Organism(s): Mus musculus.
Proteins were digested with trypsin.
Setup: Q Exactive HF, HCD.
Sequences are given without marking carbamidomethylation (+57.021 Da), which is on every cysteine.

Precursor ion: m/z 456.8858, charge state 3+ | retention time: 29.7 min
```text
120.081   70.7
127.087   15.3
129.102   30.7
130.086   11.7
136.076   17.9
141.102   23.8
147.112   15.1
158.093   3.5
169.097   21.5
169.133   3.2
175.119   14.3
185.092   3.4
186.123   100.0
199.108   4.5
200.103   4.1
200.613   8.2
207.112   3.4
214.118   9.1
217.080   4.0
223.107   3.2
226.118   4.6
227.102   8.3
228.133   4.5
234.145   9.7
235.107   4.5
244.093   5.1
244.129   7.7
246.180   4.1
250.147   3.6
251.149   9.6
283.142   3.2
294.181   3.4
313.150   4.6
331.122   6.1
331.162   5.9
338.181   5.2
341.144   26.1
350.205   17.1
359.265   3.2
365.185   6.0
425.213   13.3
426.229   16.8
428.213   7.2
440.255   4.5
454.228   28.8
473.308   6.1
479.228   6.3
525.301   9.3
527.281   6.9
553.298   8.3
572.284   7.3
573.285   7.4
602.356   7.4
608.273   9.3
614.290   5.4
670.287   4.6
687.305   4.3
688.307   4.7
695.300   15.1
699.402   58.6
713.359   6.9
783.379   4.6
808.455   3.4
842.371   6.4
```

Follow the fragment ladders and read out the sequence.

Precursor record: m/z 456.8858 | charge 3+ | neutral mass 1367.636 Da.

y fragments, read from the C-terminus, starting with one water and one proton (19.018):
y1 147.112: +128.094 = K
y2 234.145: +87.033 = S
y3 365.185: +131.040 = M
y4 479.228: +114.043 = N
y5 608.273: +129.045 = E
y6 695.300: +87.027 = S
y7 842.371: +147.071 = F
Interval from the last y ion to the full peptide (MH+): 526.27 = residues left unassigned

For the b series, read from the N-terminus and start from a proton (1.007):
b2 244.129: +243.122 = a gap that fits D + K, or R + S (order open)
b3 331.162: +87.033 = S
b4 428.213: +97.051 = P
b5 527.281: +99.068 = V

These singly charged ions give only part of the sequence: [243.122 Da]SPVFSENMSK.

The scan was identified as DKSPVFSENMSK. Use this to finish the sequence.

Gap 243.122 -> DK (243.122)
Its calculated mass is 1367.639 Da, and the precursor gives 1367.636.

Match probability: 0.99
Annotated peaks: 147.112 (y(1)), 234.145 (y(2)), 365.185 (y(3)), 479.228 (y(4)), 608.273 (y(5)), 695.300 (y(6)), 842.371 (y(7)), 244.129 (b(2)), 331.162 (b(3)), 428.213 (b(4)), 527.281 (b(5)), 129.102 (y(1)-H2O), 130.086 (y(1)-NH3), 226.118 (b(2)-H2O), 227.102 (b(2)-NH3), 313.150 (b(3)-H2O), 331.122 (int. SEN), 120.081 (imm. F)